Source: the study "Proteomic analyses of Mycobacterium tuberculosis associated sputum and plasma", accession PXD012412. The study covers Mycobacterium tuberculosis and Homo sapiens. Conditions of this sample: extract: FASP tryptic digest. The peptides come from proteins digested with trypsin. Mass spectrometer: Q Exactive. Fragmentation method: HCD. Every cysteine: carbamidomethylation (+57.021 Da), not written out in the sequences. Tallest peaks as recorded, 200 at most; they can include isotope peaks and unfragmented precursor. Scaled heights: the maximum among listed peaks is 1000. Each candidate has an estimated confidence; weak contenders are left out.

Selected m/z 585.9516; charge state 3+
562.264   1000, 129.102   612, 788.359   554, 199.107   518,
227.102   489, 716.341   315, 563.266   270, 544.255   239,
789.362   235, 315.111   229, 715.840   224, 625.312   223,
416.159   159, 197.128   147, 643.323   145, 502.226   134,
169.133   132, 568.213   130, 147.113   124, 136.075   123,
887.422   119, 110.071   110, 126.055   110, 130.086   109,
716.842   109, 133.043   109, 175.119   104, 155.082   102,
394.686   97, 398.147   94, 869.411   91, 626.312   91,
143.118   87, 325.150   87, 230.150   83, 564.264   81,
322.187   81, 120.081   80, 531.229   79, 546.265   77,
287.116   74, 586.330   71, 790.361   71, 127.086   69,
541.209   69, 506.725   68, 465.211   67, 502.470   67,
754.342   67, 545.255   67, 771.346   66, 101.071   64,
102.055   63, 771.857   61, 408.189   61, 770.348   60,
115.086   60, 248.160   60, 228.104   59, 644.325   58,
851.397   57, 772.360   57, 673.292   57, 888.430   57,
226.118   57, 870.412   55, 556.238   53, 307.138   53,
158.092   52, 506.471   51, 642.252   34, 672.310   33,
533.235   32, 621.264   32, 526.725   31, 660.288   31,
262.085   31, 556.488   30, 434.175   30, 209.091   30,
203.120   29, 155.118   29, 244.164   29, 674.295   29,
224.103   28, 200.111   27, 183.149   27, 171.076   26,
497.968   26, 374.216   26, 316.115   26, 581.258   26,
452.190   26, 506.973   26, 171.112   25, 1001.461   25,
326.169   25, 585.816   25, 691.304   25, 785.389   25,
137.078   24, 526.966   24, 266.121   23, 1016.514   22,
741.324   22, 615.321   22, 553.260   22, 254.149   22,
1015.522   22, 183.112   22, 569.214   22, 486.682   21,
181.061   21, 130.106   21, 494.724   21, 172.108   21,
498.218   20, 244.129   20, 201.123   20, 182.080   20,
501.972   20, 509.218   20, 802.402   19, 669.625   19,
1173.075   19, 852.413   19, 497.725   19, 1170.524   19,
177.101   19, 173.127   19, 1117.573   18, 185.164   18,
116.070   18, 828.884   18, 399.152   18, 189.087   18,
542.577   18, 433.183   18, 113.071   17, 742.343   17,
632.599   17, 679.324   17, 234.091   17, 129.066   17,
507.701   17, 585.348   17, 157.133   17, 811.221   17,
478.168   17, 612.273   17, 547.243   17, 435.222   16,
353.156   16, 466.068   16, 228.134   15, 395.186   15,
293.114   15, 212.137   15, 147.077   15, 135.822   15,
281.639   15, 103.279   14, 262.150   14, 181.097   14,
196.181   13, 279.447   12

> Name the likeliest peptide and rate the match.
VPEPGCTKVPEPGCTK (99%)

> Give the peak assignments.
102.06 (imm. E) | 116.07 (y2-NH3++) | 129.10 (y1-H2O) | 130.09 (y1-NH3) | 130.11 (y1-H2O isotope) | 133.04 (imm. C(cam)) | 147.11 (y1) | 169.13 (a2) | 197.13 (b2) | 224.10 (y4-H2O++) | 230.15 (y2-H2O) | 248.16 (y2) | 281.64 (y5++) | 315.11 (PGC internal) | 316.12 (PGC internal isotope) | 326.17 (b3) | 394.69 (y7++) | 395.19 (y7++ isotope) | 408.19 (y3) | 416.16 (PGCT internal) | 465.21 (y4) | 541.21 (PEPGC internal) | 544.26 (y5-H2O) | 545.26 (y5-H2O isotope) | 562.26 (y5) | 563.27 (y5 isotope) | 642.25 (PEPGCT internal) | 643.32 (PGCTKV internal) | 644.33 (PGCTKV internal isotope) | 673.29 (y6-H2O) | 674.30 (y6-H2O isotope) | 691.30 (y6) | 715.84 (y13++) | 716.34 (y13++ isotope) | 716.84 (y13++ 2nd isotope) | 741.32 (b7) | 770.35 (y7-H2O) | 788.36 (y7) | 789.36 (y7 isotope) | 790.36 (y7 2nd isotope) | 828.88 (y15++) | 851.40 (b8-H2O) | 869.41 (b8) | 870.41 (b8 isotope) | 887.42 (y8) | 888.43 (y8 isotope) | 1015.52 (y9)

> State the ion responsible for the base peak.
m/z 562.264 is y5: the last 5 residues (PGCTK), charge 1+.

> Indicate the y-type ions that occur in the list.
y1, y2, y3, y4, y5, y6, y7, y8, y9, y13 and y15.